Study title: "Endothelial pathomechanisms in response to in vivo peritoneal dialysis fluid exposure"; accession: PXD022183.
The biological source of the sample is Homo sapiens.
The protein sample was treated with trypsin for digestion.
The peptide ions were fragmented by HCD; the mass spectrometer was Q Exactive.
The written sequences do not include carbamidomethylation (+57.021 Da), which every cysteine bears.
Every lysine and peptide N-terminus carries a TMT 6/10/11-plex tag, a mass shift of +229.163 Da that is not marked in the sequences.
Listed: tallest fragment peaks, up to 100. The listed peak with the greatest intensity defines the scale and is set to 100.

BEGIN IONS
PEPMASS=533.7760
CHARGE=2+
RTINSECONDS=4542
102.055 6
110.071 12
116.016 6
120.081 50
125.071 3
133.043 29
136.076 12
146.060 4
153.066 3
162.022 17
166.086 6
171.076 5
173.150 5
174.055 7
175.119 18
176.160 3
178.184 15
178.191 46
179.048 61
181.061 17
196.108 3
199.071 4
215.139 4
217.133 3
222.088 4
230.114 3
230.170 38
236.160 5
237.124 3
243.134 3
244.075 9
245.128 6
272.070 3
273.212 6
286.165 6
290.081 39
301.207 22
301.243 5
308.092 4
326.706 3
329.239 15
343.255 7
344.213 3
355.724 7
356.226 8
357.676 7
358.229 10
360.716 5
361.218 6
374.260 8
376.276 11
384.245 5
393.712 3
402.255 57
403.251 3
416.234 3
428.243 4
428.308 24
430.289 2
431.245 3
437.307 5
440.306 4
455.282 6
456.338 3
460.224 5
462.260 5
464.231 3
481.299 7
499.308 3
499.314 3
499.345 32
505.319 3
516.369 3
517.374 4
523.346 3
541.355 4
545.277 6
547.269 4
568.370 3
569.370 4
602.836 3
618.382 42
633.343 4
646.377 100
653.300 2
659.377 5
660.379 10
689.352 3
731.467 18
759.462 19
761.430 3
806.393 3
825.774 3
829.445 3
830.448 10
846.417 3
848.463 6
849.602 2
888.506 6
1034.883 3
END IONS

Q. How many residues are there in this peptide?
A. The peptide is 7 residues long.

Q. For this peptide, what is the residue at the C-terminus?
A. The residue is cysteine (C).

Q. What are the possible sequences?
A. ATPFIEC
Confidence: confident

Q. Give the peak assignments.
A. 102.06 imm E | 120.08 imm F | 133.04 imm C(cam) | 179.05 y1 | 230.17 whole tag | 273.21 a1 | 290.08 y2-H2O | 301.21 b1 | 308.09 y2 | 374.26 a2 | 384.25 b2-H2O | 402.26 b2 | 481.30 b3-H2O | 499.31 b3 | 618.38 a4 | 646.38 b4 | 731.47 a5 | 759.46 b5 | 888.51 b6